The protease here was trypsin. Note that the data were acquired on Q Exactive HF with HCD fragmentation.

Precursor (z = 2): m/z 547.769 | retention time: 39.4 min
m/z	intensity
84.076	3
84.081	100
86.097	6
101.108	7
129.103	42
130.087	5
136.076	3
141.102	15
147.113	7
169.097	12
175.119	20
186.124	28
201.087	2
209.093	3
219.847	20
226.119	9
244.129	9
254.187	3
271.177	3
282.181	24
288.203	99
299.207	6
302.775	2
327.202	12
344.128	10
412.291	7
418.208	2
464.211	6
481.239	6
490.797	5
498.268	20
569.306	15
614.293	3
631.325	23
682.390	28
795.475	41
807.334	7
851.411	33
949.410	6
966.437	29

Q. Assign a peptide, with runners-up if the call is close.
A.
* KN[Deamidated]GYPMDIR (0.99)

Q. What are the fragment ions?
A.
- immonium K-17, 84.081
- immonium L/I, 86.097
- a1, 101.108
- immonium Y, 136.076
- y1, 175.119
- b2-18, 226.119
- b2, 244.129
- y2-17, 271.177
- y2, 288.203
- internal PMD, 344.128
- b4, 464.211
- y5-17, 614.293
- y5, 631.325
- b7, 807.334
- y7, 851.411
- y8-17, 949.410
- y8, 966.437